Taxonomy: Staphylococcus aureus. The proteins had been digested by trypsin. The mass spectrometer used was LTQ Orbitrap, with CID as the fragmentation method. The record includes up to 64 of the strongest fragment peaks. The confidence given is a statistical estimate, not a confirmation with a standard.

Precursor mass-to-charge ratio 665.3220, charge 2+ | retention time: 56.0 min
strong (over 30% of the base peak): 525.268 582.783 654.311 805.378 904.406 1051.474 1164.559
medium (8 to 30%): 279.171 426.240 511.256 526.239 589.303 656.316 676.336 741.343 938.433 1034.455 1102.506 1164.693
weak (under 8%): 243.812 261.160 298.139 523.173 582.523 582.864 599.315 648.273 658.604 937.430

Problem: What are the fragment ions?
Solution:
* 261.160 = y2-18
* 279.171 = y2
* 298.139 = internal-PAE
* 426.240 = y3
* 511.256 = internal-SYFL
* 525.268 = b5
* 589.303 = y4
* 654.311 = b6
* 656.316 = p-18(2+)
* 676.336 = y5
* 741.343 = b7
* 805.378 = y6
* 904.406 = b8
* 1034.455 = b9-17
* 1051.474 = b9
* 1102.506 = y9
* 1164.559 = b10

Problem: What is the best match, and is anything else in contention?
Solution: NLPAEESYFLF 99%